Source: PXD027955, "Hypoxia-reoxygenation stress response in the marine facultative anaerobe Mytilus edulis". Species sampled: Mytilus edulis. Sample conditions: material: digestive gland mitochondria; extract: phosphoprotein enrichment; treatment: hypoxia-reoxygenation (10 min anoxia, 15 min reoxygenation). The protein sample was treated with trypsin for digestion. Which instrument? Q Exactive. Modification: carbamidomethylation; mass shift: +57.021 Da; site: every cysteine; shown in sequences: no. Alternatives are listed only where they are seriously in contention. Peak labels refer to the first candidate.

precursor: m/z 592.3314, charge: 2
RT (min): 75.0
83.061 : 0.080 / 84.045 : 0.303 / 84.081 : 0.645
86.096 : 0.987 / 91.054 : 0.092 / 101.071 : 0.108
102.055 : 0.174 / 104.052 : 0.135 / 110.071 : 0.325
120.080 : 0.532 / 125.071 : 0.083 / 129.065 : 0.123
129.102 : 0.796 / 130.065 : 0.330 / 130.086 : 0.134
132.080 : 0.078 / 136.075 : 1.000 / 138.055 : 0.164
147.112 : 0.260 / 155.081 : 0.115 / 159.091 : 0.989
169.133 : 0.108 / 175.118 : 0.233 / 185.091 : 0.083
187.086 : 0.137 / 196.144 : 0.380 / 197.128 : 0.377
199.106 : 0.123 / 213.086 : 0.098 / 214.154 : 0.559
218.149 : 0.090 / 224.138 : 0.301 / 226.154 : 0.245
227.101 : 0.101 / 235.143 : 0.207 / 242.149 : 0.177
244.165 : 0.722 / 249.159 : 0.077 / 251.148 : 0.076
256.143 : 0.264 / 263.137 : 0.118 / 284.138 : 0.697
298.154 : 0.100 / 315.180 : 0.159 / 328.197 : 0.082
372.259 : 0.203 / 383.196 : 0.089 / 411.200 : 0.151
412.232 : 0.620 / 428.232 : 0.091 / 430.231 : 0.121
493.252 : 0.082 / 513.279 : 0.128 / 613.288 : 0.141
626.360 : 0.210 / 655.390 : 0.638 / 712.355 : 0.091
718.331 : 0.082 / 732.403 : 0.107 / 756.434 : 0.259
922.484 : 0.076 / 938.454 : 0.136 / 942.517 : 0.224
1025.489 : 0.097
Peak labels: y1 +K at 147.112; y2 +P at 244.165; y3 +K at 372.259; y5 +PW at 655.390; y5^2 at 328.197; y6 +T at 756.434; y7 +W at 942.517; b2 +QL at 242.149; b3 +W at 428.232; y1-H2O at 129.102; y1-NH3 at 130.086; y2-H2O at 226.154; b2-H2O at 224.138; b3-NH3 at 411.200; b7-H2O at 922.484; a1 at 101.071; a2 at 214.154; internal PWK at 412.232; internal TPWK at 513.279; imm Q-NH3 at 84.045; imm K-NH3 at 84.081; imm L/I at 86.096; imm W at 159.091
Sequence: QLWTPWKPK
Confidence: firm, 99%
Molecular formula: C59H86N14O12; Calculated monoisotopic mass: 1182.6550 Da; Precursor error: -5.7 ppm; Cleavages seen: 6 of 8; Observed mass: 1182.648 Da; Order taken from the database: Q1-L2, P5-W6